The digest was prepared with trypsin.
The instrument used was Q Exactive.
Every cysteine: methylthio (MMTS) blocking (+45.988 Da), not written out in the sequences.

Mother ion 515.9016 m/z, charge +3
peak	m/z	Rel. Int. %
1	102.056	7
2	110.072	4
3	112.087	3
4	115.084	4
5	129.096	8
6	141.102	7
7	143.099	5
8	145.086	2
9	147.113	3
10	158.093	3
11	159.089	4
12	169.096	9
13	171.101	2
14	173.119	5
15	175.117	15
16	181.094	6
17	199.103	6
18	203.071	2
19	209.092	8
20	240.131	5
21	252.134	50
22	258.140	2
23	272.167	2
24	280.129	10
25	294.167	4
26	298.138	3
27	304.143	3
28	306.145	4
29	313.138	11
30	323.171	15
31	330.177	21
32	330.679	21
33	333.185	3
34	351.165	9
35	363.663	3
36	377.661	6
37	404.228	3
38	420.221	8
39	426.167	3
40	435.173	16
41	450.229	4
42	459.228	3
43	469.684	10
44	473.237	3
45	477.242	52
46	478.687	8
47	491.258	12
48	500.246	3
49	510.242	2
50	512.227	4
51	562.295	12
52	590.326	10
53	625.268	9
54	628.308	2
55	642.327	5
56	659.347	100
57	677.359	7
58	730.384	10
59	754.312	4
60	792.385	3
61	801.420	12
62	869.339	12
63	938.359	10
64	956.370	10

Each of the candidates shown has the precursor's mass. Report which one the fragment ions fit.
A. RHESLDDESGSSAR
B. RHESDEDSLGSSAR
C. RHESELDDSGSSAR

B fits best. Count of matched b and y ions: 6 for A, 17 for B and 6 for C.

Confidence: firm, 99%
Matched peaks: {"659.347": "y7-H2O", "477.242": "y5", "330.177": "y7-H2O 2+", "435.173": "b7 2+", "175.117": "y1", "869.339": "b7", "313.138": "b5 2+", "938.359": "b8-H2O", "469.684": "b8-H2O 2+", "590.326": "y6", "956.370": "b8", "625.268": "b5", "478.687": "b8 2+", "420.221": "y4", "102.056": "Imm-E", "677.359": "y7", "377.661": "b6 2+", "294.167": "b2", "110.072": "Imm-H", "754.312": "b6", "333.185": "y3", "459.228": "y5-H2O", "426.167": "b7-H2O 2+", "112.087": "Imm-R-NH3", "792.385": "y8", "158.093": "y1-NH3", "510.242": "b4"}